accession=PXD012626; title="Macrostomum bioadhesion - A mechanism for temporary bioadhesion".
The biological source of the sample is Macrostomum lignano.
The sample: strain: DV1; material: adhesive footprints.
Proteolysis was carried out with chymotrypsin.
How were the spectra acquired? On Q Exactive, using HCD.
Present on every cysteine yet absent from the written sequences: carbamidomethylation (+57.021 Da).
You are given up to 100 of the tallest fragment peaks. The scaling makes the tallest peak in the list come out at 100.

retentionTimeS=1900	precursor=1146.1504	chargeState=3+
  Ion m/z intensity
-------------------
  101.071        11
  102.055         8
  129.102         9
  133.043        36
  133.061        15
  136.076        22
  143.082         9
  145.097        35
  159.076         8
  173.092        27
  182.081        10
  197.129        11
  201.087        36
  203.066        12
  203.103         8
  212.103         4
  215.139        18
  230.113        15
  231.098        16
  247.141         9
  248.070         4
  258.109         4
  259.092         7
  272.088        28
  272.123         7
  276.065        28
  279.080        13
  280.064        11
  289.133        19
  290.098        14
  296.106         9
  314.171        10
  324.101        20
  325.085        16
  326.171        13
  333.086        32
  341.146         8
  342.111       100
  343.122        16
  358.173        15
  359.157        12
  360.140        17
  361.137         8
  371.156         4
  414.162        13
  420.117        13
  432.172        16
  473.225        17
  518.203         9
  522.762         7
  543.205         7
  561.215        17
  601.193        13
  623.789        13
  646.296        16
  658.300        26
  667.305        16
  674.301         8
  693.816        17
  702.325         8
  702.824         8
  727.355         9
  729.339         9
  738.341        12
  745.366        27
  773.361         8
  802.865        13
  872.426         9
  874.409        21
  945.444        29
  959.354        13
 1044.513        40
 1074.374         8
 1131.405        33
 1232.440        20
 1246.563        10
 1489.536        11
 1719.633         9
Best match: TAGQCKVEAVSDSAAEITEEQTGDRDSSGDCY
Confidence in the match: almost certain, 99%
Mods: only the fixed ones
Elemental formula: C135H214N40O61S2
Calculated monoisotopic mass: 3435.4315 Da
Precursor mass error: -0.6 ppm
Cleavages seen: 23 of 31
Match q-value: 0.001
Source protein: VWFD domain-containing protein (A0A1I8GGF5)
Organism: Macrostomum lignano
Neutral mass: 3435.429 Da
Stretches of unproven order: T1-A2, S11-D12, T18-E19, E20-Q21, R25-S27, S28-D30
Fragment annotation: 101.071 immonium Q, 102.055 immonium E, 133.043 immonium C(cam), 136.076 immonium Y, 143.082 int AA, 145.097 a(2), 159.076 int SA, 173.092 b(2), 182.081 y(1), 197.129 int IT-H2O, 201.087 int EA, 203.066 int SD, 203.103 int TE-CO, 212.103 b(3)-H2O, 215.139 int IT, 230.113 b(3), 231.098 int TE, 248.070 int DC-CO, 258.109 int EQ, 259.092 int EE, 272.088 int SDS-H2O, 272.123 int AAE, 276.065 int DC, 289.133 int CK, 290.098 int SDS, 314.171 int AEI, 324.101 y(2)-H2O, 333.086 int GDC, 341.146 b(4)-NH3, 342.111 y(2), 358.173 b(4), 359.157 int EQT, 360.140 int TEE, 361.137 int SDSA, 420.117 int SGDC, 473.225 b(9)++, 518.203 b(5), 522.762 b(10)++, 601.193 y(5), 623.789 b(12)++, 646.296 b(6), 658.300 b(13)-H2O++, 667.305 b(13)++, 693.816 b(14)-H2O++, 702.824 b(14)++, 727.355 b(7)-H2O, 729.339 b(15)-H2O++, 738.341 b(15)++, 745.366 b(7), 802.865 b(16)++, 874.409 b(8), 945.444 b(9), 959.354 y(8), 1044.513 b(10), 1074.374 y(9), 1131.405 y(10), 1232.440 y(11), 1246.563 b(12), 1489.536 y(13), 1719.633 y(15)